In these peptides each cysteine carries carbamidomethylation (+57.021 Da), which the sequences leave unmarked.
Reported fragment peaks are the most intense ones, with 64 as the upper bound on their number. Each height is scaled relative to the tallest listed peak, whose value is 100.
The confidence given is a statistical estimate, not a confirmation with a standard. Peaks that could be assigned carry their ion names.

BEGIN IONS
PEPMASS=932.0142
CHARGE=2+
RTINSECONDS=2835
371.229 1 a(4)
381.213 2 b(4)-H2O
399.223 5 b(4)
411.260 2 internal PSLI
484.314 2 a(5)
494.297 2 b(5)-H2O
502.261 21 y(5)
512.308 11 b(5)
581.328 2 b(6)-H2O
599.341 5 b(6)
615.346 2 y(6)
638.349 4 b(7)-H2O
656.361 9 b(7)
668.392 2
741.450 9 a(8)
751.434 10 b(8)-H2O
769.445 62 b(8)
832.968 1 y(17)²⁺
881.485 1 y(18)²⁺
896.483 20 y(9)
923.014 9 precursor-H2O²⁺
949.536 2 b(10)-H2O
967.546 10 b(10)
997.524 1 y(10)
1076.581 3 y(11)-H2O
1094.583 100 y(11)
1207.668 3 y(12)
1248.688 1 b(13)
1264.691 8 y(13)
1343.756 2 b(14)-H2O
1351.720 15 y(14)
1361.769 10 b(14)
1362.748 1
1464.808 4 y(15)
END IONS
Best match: TPSLISGIPTPPSLPGNSK
Assignment confidence: 99%
Other possibilities: none close
Chemical formula: C83H139N21O27
Error: -0.6 ppm
Measured neutral mass: 1862.014 Da

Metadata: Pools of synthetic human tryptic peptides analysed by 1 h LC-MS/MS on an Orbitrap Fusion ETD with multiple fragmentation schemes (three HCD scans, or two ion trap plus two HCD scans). Sample details: run type: standard. Fragmentation by HCD. No biological sample was used; the peptides were synthesised.